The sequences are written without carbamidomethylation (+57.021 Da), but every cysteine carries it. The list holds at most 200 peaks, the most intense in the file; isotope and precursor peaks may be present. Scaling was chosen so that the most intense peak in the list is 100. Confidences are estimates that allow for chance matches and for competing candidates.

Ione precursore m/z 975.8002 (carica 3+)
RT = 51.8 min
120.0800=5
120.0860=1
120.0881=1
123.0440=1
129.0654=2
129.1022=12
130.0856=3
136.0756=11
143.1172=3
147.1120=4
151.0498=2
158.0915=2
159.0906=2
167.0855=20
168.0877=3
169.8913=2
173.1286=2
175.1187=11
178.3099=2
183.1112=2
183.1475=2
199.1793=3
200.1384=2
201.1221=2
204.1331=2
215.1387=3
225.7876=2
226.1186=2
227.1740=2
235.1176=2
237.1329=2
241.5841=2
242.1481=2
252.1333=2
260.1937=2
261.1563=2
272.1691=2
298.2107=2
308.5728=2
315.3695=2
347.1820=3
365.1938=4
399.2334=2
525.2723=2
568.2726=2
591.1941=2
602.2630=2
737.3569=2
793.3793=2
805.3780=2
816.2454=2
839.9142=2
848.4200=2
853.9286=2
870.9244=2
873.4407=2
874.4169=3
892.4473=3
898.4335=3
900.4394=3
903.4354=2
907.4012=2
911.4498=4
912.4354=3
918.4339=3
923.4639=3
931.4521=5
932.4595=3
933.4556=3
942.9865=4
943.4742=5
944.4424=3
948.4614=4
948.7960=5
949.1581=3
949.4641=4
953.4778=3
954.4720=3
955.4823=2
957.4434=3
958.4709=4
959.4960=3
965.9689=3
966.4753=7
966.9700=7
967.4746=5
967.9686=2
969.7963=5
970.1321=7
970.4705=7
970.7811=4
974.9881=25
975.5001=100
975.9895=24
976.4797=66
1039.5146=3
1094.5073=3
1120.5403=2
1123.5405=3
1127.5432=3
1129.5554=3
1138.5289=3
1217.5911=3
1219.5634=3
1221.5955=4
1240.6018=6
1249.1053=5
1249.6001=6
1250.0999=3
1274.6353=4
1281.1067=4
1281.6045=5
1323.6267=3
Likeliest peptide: QVHPDTGISSKAM(ox)GIM(ox)NSFVNDIFER
Estimated probability: 90%
Alternatives: n/a
Mods: oxidation on M13 and oxidation on M16; Elemental formula: C125H197N35O42S2; Error: -0.3 ppm; Matched intensity: 17%; Bond coverage: 9 of 25; Observed mass: 2924.379 Da
Matched peaks: 175.1187: y1; 226.1186: y3++; 793.3793: y6; 892.4473: y7; 1039.5146: y8; 1240.6018: y10; 1281.1067: y23++; 365.1938: b3; 848.4200: b8; 900.4394: b17++; 158.0915: y1-NH3; 1323.6267: y11-CH4SO; 1249.1053: y23-CH4SO++; 347.1820: b3-H2O; 918.4339: b9-NH3; 200.1384: a2; 954.4720: parent-CH4SO+++; 969.7963: parent-H2O+++; 120.0800: imm F; 970.1321: parent-H2O+++ 13C; 970.4705: parent-H2O+++ 13C2; 1249.6001: y23-CH4SO++ 13C; 1250.0999: y23-CH4SO++ 13C2; 1281.6045: y23++ 13C

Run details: The sample is from Homo sapiens. The protease here was trypsin. The measurements used Orbitrap Fusion Lumos as the mass spectrometer and HCD for fragmentation.